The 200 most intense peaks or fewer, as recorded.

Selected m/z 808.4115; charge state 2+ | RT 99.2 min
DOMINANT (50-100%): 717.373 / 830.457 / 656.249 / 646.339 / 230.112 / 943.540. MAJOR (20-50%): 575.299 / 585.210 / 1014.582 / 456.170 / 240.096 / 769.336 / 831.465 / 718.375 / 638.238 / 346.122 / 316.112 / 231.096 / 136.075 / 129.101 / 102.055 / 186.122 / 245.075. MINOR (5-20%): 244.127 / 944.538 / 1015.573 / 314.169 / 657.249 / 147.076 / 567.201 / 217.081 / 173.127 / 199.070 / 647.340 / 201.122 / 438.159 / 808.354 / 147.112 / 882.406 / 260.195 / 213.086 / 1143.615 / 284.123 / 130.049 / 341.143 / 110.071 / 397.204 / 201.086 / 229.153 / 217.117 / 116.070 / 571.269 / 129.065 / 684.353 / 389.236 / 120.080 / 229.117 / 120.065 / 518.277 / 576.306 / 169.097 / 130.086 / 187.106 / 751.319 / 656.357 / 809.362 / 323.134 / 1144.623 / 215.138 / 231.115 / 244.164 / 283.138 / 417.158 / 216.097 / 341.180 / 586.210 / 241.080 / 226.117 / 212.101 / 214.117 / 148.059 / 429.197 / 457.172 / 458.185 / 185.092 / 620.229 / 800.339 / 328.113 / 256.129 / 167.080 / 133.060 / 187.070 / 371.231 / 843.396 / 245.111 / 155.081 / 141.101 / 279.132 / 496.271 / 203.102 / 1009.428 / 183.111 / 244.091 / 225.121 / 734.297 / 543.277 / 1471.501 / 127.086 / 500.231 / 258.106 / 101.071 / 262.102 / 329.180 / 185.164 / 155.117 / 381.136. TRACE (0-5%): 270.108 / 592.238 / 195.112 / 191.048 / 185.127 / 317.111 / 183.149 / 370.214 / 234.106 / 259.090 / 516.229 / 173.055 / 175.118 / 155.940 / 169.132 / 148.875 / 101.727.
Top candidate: QQTDEALLAAGEEIK
Posterior probability: 90%
Competing matches: QTQDEALLAAGEEIK (10%)
These differ by one swap of neighbours.
Modifications: none; Chemical formula: C68H114N18O27; Calculated monoisotopic mass: 1614.8101 Da; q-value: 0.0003; Protein match: ATPase (GXM18_12065, A0ABX6J7V3); Taxon: Blautia producta; Order taken from the database: Q1-D4
Annotated peaks (top candidate): 101.071 a1, 102.055 imm(E), 129.065 int. AG, 129.101 y1-H2O, 130.086 y1-NH3, 147.112 y1, 185.127 int. AL, 187.070 int. GE, 199.070 int. TD-H2O, 201.086 int. EA, 212.101 int. QT-H2O, 217.081 int. TD, 230.112 int. QT, 231.096 int. EE-CO, 231.115 int. QT isotope, 240.096 b2-NH3, 241.080 int. EE-H2O, 245.075 int. DE, 258.106 int. AGE, 259.090 int. EE, 260.195 y2, 314.169 int. EAL, 316.112 int. DEA, 328.113 int. TDE-H2O, 341.143 b3-NH3, 346.122 int. TDE, 389.236 y3, 417.158 int. TDEA, 429.197 int. DEAL, 456.170 b4-NH3, 457.172 b4-NH3 isotope, 518.277 y4, 575.299 y5, 576.306 y5 isotope, 585.210 b5-NH3, 586.210 b5-NH3 isotope, 646.339 y6, 647.340 y6 isotope, 656.249 b6-NH3, 657.249 b6-NH3 isotope, 717.373 y7, 718.375 y7 isotope, 769.336 b7-NH3, 830.457 y8, 831.465 y8 isotope, 882.406 b8-NH3, 943.540 y9, 944.538 y9 isotope, 1014.582 y10, 1143.615 y11, 1144.623 y11 isotope

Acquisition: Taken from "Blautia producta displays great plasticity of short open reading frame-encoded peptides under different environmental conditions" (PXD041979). Taxonomy: Blautia producta ATCC 27340 = DSM 2950. The sample: strain: DSM 2950; genome: CP039126; material: cells; time: exponential phase; medium: YCFA; extract: low-molecular-weight fraction, basic depletion (ACN/TEAB). Proteins were cut into peptides with trypsin. Note that fragmentation was by HCD.